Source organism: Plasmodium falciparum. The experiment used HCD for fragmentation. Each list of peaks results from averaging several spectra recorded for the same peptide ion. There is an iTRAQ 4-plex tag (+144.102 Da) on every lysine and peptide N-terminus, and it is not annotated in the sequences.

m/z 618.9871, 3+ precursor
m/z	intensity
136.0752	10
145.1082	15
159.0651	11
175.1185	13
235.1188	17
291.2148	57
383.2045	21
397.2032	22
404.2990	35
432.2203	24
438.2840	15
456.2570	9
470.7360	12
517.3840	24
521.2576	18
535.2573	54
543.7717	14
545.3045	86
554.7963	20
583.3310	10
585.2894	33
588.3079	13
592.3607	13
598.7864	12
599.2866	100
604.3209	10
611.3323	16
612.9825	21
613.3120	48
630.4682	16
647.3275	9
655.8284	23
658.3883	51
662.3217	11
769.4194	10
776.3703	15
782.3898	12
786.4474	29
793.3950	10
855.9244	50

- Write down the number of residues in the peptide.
  Peptide length = 13 residues.

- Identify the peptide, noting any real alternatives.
  FSREEFEQILQER
Estimated confidence: 0.99

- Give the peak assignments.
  {"tag ion": 145.1082, "y_1": 175.1185, "b_5++": 397.2032, "y_3": 432.2203, "b_6++": 470.7360, "b_7++": 535.2573, "y_4": 545.3045, "b_8++": 599.2866, "precursor-H2O+++": 612.9825, "precursor-NH3+++": 613.3120, "b_4-NH3": 647.3275, "b_9++": 655.8284, "y_5": 658.3883, "y_6-NH3": 769.4194, "y_12++": 782.3898, "y_6": 786.4474, "b_5": 793.3950}